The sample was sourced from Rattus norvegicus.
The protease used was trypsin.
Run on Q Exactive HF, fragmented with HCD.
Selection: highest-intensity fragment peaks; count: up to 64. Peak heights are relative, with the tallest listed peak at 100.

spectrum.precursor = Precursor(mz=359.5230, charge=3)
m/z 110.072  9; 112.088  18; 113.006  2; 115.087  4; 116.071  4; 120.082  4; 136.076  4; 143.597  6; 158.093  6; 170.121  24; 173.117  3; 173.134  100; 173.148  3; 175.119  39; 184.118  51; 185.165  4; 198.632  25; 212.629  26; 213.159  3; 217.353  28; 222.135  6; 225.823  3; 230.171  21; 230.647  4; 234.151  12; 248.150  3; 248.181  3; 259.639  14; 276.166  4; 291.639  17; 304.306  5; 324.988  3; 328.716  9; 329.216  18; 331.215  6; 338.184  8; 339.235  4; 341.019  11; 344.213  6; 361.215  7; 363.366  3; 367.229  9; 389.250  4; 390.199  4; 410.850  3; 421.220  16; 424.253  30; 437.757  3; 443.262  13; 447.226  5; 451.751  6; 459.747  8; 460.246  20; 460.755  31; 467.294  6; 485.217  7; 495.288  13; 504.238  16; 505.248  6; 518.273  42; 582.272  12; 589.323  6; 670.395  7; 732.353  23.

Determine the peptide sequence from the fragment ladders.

The uncharged mass of the precursor at m/z 359.5230 (3+) is 1075.547 Da.

Start at 19.018 (water plus a proton) and follow the y series from the C-terminus:
y1 175.119: +156.101 = R
y2 338.184: +163.065 = Y
y3 485.217: +147.033 = M(+15.99)
y4 582.272: +97.055 = P
Last y -> MH+ (whole peptide): 494.28 = a gap that fits H + Q, after taking off the terminal +229.16 (order open)

b ions read from the N-terminal end; the starting point is a proton (1.007):
b1 367.229: +366.222 = H with the terminal +229.16
b2 424.253: +57.024 = G
b3 495.288: +71.035 = A

The matching peptide is (tmt)-HGAPM(ox)YR; 1075.544 Da is its calculated mass.

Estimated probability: 99%
Fragment annotation: 110.072 Imm-H | 112.088 Imm-R-NH3 | 136.076 Imm-Y | 158.093 y_1-NH3 | 175.119 y_1 | 184.118 b_1^2 | 212.629 b_2^2 | 230.171 intact tag | 248.150 b_3^2 | 259.639 y_4-CH4SO^2 | 291.639 y_4^2 | 338.184 y_2 | 339.235 a_1 | 367.229 b_1 | 421.220 y_3-CH4SO | 424.253 b_2 | 467.294 a_3 | 485.217 y_3 | 495.288 b_3 | 518.273 y_4-CH4SO | 582.272 y_4